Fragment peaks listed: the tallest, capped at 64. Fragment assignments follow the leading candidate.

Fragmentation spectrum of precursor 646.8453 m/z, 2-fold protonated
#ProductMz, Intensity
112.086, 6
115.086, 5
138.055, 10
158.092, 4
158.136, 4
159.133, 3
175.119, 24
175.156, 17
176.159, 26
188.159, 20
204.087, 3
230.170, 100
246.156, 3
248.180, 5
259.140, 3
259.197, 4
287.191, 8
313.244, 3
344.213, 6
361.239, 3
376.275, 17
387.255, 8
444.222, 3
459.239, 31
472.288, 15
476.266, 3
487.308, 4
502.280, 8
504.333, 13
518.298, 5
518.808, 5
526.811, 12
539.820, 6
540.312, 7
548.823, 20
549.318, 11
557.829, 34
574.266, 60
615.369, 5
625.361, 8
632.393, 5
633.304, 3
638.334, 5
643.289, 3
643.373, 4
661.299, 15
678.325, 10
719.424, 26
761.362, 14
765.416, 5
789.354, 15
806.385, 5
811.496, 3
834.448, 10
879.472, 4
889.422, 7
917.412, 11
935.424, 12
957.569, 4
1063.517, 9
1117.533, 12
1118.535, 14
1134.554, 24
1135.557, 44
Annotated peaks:
- y1 +K[+229.1629], 376.275
- y2 +Q, 504.333
- y3 +Q, 632.393
- y4 +S, 719.424
- y5 +D, 834.448
- b1 +[+229.1629]-G, 287.191
- b2 +G, 344.213
- b3 +D, 459.239
- b4 +D, 574.266
- b5 +S, 661.299
- b6 +Q, 789.354
- b7 +Q, 917.412
- y2-NH3, 487.308
- y3-NH3, 615.369
- b5-H2O, 643.289
- a1, 259.197
- a5, 633.304
- a6, 761.362
- a7, 889.422
- precursor-NH3²⁺, 638.334
- cleaved tag, 230.170
Best hit: [+229.1629]-GGDDSQQK[+229.1629], probability 0.99
Modified residues: a TMT 6/10/11-plex tag on the N-terminus and a TMT 6/10/11-plex tag on K8; Calculated monoisotopic mass: 1291.6774 Da; Mass error: -1.0 ppm; Bond coverage: 7 of 7; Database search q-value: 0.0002; From protein: Pre-mRNA-splicing factor ISY1 homolog (ISY1, Q9ULR0); Position in protein: 231-238; Neutral mass: 1291.676 Da; Stretches of unproven order: none

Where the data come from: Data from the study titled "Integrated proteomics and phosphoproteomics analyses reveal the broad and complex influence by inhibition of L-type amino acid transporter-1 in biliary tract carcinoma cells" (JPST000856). The material is from Homo sapiens. Sample conditions: strain: KKU-213; material: biliary tract cancer cells; extract: whole proteome. Digest: trypsin. The instrument used was Q Exactive.